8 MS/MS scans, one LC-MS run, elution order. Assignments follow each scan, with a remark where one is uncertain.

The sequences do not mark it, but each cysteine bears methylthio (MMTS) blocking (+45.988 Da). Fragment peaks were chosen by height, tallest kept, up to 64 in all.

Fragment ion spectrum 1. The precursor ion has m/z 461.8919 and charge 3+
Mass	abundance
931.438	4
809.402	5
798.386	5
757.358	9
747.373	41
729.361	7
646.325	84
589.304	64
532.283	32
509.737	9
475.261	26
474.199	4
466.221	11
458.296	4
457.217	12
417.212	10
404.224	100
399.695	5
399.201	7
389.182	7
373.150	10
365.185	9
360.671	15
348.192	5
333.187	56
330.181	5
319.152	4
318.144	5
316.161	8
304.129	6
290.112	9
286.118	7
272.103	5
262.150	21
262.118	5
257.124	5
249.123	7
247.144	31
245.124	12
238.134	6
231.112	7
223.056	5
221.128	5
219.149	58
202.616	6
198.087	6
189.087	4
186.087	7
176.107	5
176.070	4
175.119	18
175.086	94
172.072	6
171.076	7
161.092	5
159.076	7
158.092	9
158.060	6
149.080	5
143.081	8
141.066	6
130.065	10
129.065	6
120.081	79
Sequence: VFTSW[Oxidation]TGGGAAASR (0.75); else anything else (0.25)
Precursor neutral mass: 1382.654 Da
Fragment ions:
* 175.119 = y1 +R
* 262.150 = y2 +S
* 333.187 = y3 +A
* 404.224 = y4 +A
* 202.616 = y4^2
* 475.261 = y5 +A
* 238.134 = y5^2
* 532.283 = y6 +G
* 589.304 = y7 +G
* 646.325 = y8 +G
* 747.373 = y9 +T
* 247.144 = b2 +VF
* 348.192 = b3 +T
* 158.092 = y1-NH3
* 245.124 = y2-NH3
* 316.161 = y3-NH3
* 729.361 = y9-H2O
* 365.185 = y9-H2O^2
* 931.438 = y10-H2O
* 466.221 = y10-H2O^2
* 509.737 = y11-H2O^2
* 330.181 = b3-H2O
* 417.212 = b4-H2O
* 219.149 = a2
* 129.065 = GA internal
* 141.066 = TG-H2O internal
* 143.081 = AA internal
* 159.076 = TG internal
* 161.092 = TS-CO internal
* 171.076 = TS-H2O internal
* 172.072 = GGG internal
* 186.087 = GGA internal
* 189.087 = TS internal
* 221.128 = FT-CO internal
* 231.112 = FT-H2O internal
* 249.123 = FT internal
* 257.124 = GGAA internal
* 262.118 = SW[Oxidation]-CO internal
* 272.103 = SW[Oxidation]-H2O internal
* 286.118 = W[Oxidation]T-H2O internal
* 290.112 = SW[Oxidation] internal
* 304.129 = W[Oxidation]T internal
* 120.081 = Imm-F

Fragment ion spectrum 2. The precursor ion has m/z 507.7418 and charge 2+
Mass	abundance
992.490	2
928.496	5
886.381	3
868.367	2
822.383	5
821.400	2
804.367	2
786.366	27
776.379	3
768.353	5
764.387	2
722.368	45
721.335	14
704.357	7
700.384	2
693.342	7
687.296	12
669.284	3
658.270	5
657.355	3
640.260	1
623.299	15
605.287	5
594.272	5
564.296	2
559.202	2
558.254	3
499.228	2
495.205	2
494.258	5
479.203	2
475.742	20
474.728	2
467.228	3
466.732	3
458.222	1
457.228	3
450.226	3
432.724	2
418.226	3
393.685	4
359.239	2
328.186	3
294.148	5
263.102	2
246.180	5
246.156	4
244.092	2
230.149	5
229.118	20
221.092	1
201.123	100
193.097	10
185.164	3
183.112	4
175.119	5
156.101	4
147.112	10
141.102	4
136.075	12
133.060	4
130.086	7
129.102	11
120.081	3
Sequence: DIVELEM[Oxidation]K plus a sodium ion in place of a proton (+21.982 Da), site not determined (0.90)
Precursor neutral mass: 1013.469 Da
Fragment ions:
* 147.112 = y1 +K
* 294.148 = y2 +M[Oxidation]
* 558.254 = y4 +LE[Cation:Na]
* 687.296 = y5 +E
* 786.366 = y6 +V
* 393.685 = y6^2
* 450.226 = y7^2 +I
* 229.118 = b2 +DI
* 328.186 = b3 +V
* 457.228 = b4 +E
* 721.335 = b6 +LE[Cation:Na]
* 868.367 = b7 +M[Oxidation]
* 129.102 = y1-H2O
* 130.086 = y1-NH3
* 230.149 = y2-CH4SO
* 494.258 = y4-CH4SO
* 623.299 = y5-CH4SO
* 669.284 = y5-H2O
* 722.368 = y6-CH4SO
* 768.353 = y6-H2O
* 418.226 = y7-CH4SO^2
* 804.367 = b7-CH4SO
* 201.123 = a2
* 693.342 = a6
* 475.742 = precursor-CH4SO^2
* 499.228 = precursor-NH3^2

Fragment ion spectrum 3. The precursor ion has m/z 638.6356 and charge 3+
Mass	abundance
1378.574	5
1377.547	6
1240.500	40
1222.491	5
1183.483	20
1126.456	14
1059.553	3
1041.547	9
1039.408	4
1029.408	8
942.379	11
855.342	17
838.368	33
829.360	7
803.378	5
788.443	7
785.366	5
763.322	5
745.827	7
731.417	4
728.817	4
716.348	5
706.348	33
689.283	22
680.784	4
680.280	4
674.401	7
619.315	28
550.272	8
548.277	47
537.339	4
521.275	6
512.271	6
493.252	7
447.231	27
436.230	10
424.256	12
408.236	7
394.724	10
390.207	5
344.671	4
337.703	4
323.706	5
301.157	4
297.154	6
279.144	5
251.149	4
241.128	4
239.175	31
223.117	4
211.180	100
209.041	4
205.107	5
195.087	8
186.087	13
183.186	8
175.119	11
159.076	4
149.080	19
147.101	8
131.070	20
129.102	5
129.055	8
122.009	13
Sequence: [Delta:H(2)C(2)]-VLGQLHGGPSSCSATGTNR (0.75); else anything else (0.25)
Precursor neutral mass: 1912.885 Da
Fragment ions:
* 175.119 = y1 +R
* 390.207 = y3 +TN
* 447.231 = y4 +G
* 548.277 = y5 +T
* 619.315 = y6 +A
* 706.348 = y7 +S
* 855.342 = y8 +C
* 942.379 = y9 +S
* 1029.408 = y10 +S
* 1126.456 = y11 +P
* 1183.483 = y12 +G
* 1240.500 = y13 +G
* 1377.547 = y14 +H
* 689.283 = y14^2
* 745.827 = y15^2 +L
* 838.368 = y17^2 +GQ
* 239.175 = b2 +[Delta:H(2)C(2)]-VL
* 424.256 = b4 +GQ
* 537.339 = b5 +L
* 674.401 = b6 +H
* 337.703 = b6^2
* 731.417 = b7 +G
* 788.443 = b8 +G
* 394.724 = b8^2
* 1059.553 = b11 +PSS
* 301.157 = y6-H2O^2
* 344.671 = y7-H2O^2
* 1222.491 = y13-H2O
* 680.280 = y14-H2O^2
* 829.360 = y17-H2O^2
* 1041.547 = b11-H2O
* 521.275 = b11-H2O^2
* 211.180 = a2
* 159.076 = SA internal
* 186.087 = GQ internal
* 195.087 = HG internal
* 251.149 = LH internal
* 436.230 = GQLH internal
* 680.784 = y14-H2O^2 iso1

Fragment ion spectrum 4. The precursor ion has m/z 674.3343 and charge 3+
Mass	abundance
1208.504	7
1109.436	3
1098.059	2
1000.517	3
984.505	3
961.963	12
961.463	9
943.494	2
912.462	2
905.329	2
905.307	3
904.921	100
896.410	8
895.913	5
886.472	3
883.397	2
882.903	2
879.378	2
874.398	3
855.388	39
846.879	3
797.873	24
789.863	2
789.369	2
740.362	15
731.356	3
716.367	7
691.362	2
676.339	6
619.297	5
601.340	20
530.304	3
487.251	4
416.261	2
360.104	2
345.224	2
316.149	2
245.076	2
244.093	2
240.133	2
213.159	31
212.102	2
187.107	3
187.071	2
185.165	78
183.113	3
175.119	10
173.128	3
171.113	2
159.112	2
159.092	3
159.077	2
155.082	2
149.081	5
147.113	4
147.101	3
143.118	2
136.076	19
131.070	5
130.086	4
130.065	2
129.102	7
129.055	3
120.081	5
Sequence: VIVDDEITNGGGLDANAGLR with a sodium ion in place of a proton (+21.982 Da); the site is not settled (0.90)
Precursor neutral mass: 2019.981 Da
Fragment ions:
* 175.119 = y1 +R
* 345.224 = y3 +GL
* 416.261 = y4 +A
* 530.304 = y5 +N
* 601.340 = y6 +A
* 716.367 = y7 +D
* 886.472 = y9 +GL
* 943.494 = y10 +G
* 1000.517 = y11 +G
* 740.362 = y15^2
* 797.873 = y16^2 +D
* 855.388 = y17^2 +D
* 904.921 = y18^2 +V
* 961.463 = y19^2 +I
* 213.159 = b2 +VI
* 731.356 = y15-H2O^2
* 846.879 = y17-NH3^2
* 895.913 = y18-H2O^2
* 896.410 = y18-NH3^2
* 185.165 = a2
* 143.118 = GL-CO internal
* 159.077 = DA-CO internal
* 171.113 = GL internal
* 187.071 = DA internal
* 961.963 = y19^2 iso1

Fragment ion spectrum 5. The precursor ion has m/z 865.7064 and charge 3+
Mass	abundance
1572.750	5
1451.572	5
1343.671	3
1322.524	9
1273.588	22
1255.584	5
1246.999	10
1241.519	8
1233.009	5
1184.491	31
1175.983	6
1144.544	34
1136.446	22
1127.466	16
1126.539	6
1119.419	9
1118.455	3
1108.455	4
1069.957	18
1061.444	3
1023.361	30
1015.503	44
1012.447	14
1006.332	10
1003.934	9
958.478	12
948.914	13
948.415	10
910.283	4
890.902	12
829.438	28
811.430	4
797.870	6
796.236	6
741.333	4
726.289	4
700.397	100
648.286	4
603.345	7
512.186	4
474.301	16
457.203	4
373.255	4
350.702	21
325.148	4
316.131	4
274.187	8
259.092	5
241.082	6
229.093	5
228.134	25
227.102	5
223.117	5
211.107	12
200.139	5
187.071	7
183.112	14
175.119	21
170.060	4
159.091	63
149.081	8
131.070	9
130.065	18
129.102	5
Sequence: LNNDDQDADLWEEGEEPETVVR with a sodium ion in place of a proton (+21.982 Da); the site is not settled (0.90)
Precursor neutral mass: 2594.097 Da
Fragment ions:
* 175.119 = y1 +R
* 274.187 = y2 +V
* 373.255 = y3 +V
* 474.301 = y4 +T
* 603.345 = y5 +E
* 700.397 = y6 +P
* 350.702 = y6^2
* 829.438 = y7 +E
* 958.478 = y8 +E
* 1015.503 = y9 +G
* 1144.544 = y10 +E
* 1273.588 = y11 +E
* 1572.750 = y13 +LW
* 948.415 = y16^2 +D[Cation:Na]AD
* 1012.447 = y17^2 +Q
* 1069.957 = y18^2 +D
* 1127.466 = y19^2 +D
* 1184.491 = y20^2 +N
* 1241.519 = y21^2 +N
* 228.134 = b2 +LN
* 457.203 = b4 +ND
* 1023.361 = b9
* 1136.446 = b10 +L
* 1322.524 = b11 +W
* 1451.572 = b12 +E
* 811.430 = y7-H2O
* 1126.539 = y10-H2O
* 1255.584 = y11-H2O
* 1003.934 = y17-NH3^2
* 1061.444 = y18-NH3^2
* 1175.983 = y20-NH3^2
* 1233.009 = y21-NH3^2
* 211.107 = b2-NH3
* 325.148 = b3-NH3
* 1006.332 = b9-NH3
* 1119.419 = b10-NH3
* 200.139 = a2
* 1108.455 = a10
* 187.071 = AD internal
* 227.102 = EP internal
* 229.093 = NN internal
* 241.082 = EE-H2O internal
* 259.092 = EE internal
* 159.091 = Imm-W
* 948.914 = y16^2 iso1

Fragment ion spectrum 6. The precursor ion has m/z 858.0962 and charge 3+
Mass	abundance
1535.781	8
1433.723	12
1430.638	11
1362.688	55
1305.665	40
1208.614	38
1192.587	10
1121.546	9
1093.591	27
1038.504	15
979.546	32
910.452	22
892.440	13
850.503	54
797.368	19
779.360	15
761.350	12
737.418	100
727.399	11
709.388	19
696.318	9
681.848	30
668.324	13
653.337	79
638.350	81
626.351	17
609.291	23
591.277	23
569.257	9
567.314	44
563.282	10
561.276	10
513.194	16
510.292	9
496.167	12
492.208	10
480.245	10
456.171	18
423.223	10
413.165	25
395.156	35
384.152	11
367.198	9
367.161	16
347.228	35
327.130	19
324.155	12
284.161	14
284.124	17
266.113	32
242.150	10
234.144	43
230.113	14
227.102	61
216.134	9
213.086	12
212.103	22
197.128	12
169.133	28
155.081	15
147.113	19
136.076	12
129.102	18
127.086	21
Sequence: EGPEPVSTLQTAGPN[Deamidated]NEIVAGYLSK (0.95)
Precursor neutral mass: 2571.267 Da
Order not shown by the fragments: E1-P3, P5-V6
Fragment ions:
* 147.113 = y1 +K
* 234.144 = y2 +S
* 347.228 = y3 +L
* 510.292 = y4 +Y
* 567.314 = y5 +G
* 284.161 = y5^2
* 638.350 = y6 +A
* 737.418 = y7 +V
* 850.503 = y8 +I
* 979.546 = y9 +E
* 1093.591 = y10 +N
* 1208.614 = y11 +N[Deamidated]
* 1305.665 = y12 +P
* 653.337 = y12^2
* 1362.688 = y13 +G
* 681.848 = y13^2
* 1433.723 = y14 +A
* 284.124 = b3 +EGP
* 413.165 = b4 +E
* 609.291 = b6 +PV
* 696.318 = b7 +S
* 797.368 = b8 +T
* 910.452 = b9 +L
* 1038.504 = b10 +Q
* 129.102 = y1-H2O
* 216.134 = y2-H2O
* 266.113 = b3-H2O
* 395.156 = b4-H2O
* 492.208 = b5-H2O
* 591.277 = b6-H2O
* 779.360 = b8-H2O
* 892.440 = b9-H2O
* 1121.546 = b11-H2O
* 1192.587 = b12-H2O
* 668.324 = a7
* 127.086 = GP-CO internal
* 155.081 = GP internal
* 169.133 = PV-CO internal
* 197.128 = PV internal
* 212.103 = QT-H2O internal
* 213.086 = PN[Deamidated] internal
* 227.102 = PE internal
* 230.113 = QT internal
* 242.150 = LQ internal
* 324.155 = PEP internal
* 327.130 = PN[Deamidated]N internal
* 384.152 = GPN[Deamidated]N internal
* 423.223 = PEPV internal
* 456.171 = PN[Deamidated]NE internal
* 569.257 = PN[Deamidated]NEI internal
* 626.351 = PVSTLQ internal
* 136.076 = Imm-Y

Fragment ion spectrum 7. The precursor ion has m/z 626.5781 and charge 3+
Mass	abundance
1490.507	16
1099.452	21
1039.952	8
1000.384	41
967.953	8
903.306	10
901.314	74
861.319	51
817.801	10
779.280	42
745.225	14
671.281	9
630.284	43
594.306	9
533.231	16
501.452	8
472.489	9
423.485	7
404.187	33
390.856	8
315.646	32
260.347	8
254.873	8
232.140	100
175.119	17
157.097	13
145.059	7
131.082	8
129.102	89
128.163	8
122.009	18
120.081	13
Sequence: GVSGSCNIDVVCPEGDGR with a sodium ion in place of a proton (+21.982 Da); the site is not settled (0.90)
Precursor neutral mass: 1876.712 Da
Fragment ions:
* 175.119 = y1 +R
* 232.140 = y2 +G
* 404.187 = y4 +GD
* 533.231 = y5 +E
* 630.284 = y6 +P
* 315.646 = y6^2
* 779.280 = y7 +C
* 671.281 = y12^2
* 817.801 = y15^2 +GSC
* 861.319 = y16^2 +S
* 157.097 = b2 +GV
* 901.314 = b9
* 1000.384 = b10 +V
* 1099.452 = b11 +V
* 129.102 = a2
* 145.059 = SG internal

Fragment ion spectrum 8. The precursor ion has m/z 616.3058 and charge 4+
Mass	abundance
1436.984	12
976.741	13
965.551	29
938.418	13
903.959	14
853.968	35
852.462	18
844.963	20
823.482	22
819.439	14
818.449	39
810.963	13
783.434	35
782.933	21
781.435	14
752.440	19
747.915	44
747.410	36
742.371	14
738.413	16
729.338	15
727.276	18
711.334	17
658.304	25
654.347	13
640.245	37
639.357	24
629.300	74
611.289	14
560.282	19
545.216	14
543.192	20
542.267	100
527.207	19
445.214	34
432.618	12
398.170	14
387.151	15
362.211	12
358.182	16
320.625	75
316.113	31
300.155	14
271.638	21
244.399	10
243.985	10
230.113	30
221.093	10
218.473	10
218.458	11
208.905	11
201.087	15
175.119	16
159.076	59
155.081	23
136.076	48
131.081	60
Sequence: SAAEDALAAAGIRPSQILSPSGS[Phospho]GR (0.85); else SAAEDALAAAGIRPSQILSPS[Phospho]GSGR (0.10)
Positional isomers that this scan does not fully resolve.
Precursor neutral mass: 2461.194 Da
Order not shown by the fragments: S1-A2, E4-A6, A9-L18, S21-G24
Fragment ions under the best match:
* 175.119 = y1 +R
* 543.192 = y5
* 640.245 = y6 +P
* 320.625 = y6^2
* 727.276 = y7 +S
* 159.076 = b2 +SA
* 230.113 = b3 +A
* 545.216 = b6 +EDA
* 658.304 = b7 +L
* 729.338 = b8 +A
* 358.182 = y4-H3PO4
* 445.214 = y5-H3PO4
* 542.267 = y6-H3PO4
* 271.638 = y6-H3PO4^2
* 629.300 = y7-H3PO4
* 747.410 = y15-H3PO4^2
* 782.933 = y16-H3PO4^2
* 818.449 = y17-H3PO4^2
* 853.968 = y18-H3PO4^2
* 527.207 = b6-H2O
* 711.334 = b8-H2O
* 131.081 = a2
* 201.087 = AE internal
* 300.155 = DAL internal
* 316.113 = AED internal
* 387.151 = AAED internal
* 747.915 = y15-H3PO4^2 iso1
* 783.434 = y16-H3PO4^2 iso1

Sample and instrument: Sample origin: Marchantia polymorpha. Digestion was done with trypsin. Peptides were fragmented with HCD and the spectra were recorded on Orbitrap Exploris 480.